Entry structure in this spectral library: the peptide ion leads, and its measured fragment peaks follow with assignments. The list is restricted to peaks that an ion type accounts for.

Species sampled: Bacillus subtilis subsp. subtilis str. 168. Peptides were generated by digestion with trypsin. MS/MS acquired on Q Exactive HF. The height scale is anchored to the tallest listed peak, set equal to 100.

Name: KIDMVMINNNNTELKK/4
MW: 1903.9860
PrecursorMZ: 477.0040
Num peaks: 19
104.053 78 imm(M)
129.102 100 y1-H2O
130.086 24 y1-NH3
147.113 34 y1
346.143 11 DMV internal
357.213 23 b3
440.231 11 y11(3+)
460.259 16 a4
480.758 22 y8(2+)
488.254 65 b4
529.266 16 y9-NH3(2+)
537.781 92 y9(2+)
559.327 12 a5
587.322 73 b5
594.323 92 y10(2+)
659.843 69 y11(2+)
718.363 40 b6
846.468 11 y7
1074.553 12 y9
Confidence: 0.99

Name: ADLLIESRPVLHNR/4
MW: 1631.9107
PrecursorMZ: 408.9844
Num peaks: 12
102.055 13 imm(E)
110.072 40 imm(H)
159.076 27 a2
175.119 35 y1
187.071 31 b2
300.155 13 b3
445.261 16 y11(3+)
489.783 46 y8(2+)
554.304 100 y9(2+)
610.846 88 y10(2+)
667.389 31 y11(2+)
735.426 11 y6
Confidence: 0.99

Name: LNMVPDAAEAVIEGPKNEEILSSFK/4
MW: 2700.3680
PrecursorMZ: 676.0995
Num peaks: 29
102.055 56 imm(E)
120.081 98 imm(F)
129.102 44 y1-H2O
143.118 24 AV-CO internal
147.113 40 y1
171.113 19 AV internal
185.165 32 VI-CO internal
201.087 41 AE internal
213.087 20 PD internal
213.160 29 VI internal
228.134 100 b2
284.124 23 PDA internal
359.174 85 b3
381.213 22 y3
430.247 19 a4
458.243 56 b4
468.245 41 y4
484.203 24 PDAAE internal
581.329 30 y5
694.413 24 y6
739.381 61 y13(2+)
741.360 28 b7
748.718 62 y21(3+)
795.922 76 y14(2+)
796.425 82 y14(2+) iso1
845.457 61 y15(2+)
880.974 46 y16(2+)
881.477 66 y16(2+) iso1
945.496 46 y17(2+)
Confidence: 0.99